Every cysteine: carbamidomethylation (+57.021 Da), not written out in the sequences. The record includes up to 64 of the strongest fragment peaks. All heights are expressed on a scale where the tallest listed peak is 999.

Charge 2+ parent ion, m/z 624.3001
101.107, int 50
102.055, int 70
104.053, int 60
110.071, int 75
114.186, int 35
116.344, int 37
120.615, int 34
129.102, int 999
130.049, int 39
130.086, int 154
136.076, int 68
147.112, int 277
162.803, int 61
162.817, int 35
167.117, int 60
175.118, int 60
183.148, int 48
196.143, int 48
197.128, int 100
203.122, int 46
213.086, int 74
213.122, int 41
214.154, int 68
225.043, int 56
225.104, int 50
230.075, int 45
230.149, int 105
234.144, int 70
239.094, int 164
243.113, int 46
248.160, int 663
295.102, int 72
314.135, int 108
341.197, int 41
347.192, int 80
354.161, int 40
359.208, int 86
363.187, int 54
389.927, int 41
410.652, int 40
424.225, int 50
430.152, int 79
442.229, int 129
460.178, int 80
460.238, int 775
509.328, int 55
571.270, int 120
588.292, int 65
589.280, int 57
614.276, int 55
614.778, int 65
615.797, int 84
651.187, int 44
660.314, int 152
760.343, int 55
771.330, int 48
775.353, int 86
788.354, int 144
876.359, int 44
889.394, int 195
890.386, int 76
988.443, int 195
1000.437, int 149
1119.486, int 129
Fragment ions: y1 = 147.112 | y2 = 248.160 | y3 = 363.187 | y4 = 460.238 | y5 = 589.280 | y6 = 660.314 | y7 = 775.353 | y8 = 889.394 | y9 = 988.443 | y10 = 1119.486 | b3 = 359.208 | b5 = 588.292 | b7 = 788.354 | b9 = 1000.437 | y1-H2O = 129.102 | y1-NH3 = 130.086 | y2-H2O = 230.149 | y4-H2O = 442.229 | y5-H2O = 571.270 | b2-NH3 = 243.113 | b3-H2O = 341.197 | b7-NH3 = 771.330 | a1 = 101.107 | p-NH3++ = 615.797 | int. PD = 213.086 | int. ND = 230.075 | int. PDT = 314.135 | int. NDAE = 430.152 | immonium E = 102.055 | immonium M = 104.053
Best match: KMVNDAEPDTK [0.99]
Monoisotopic mass: 1246.5864 Da
Explained intensity: 72%
Backbone bonds with an ion: 10 of 10

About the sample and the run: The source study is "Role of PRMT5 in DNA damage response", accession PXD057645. The sample material stems from Homo sapiens. Conditions of this sample: treatment: untreated. The sample was digested using trypsin. Instrument = Orbitrap Exploris 240; fragmentation = HCD.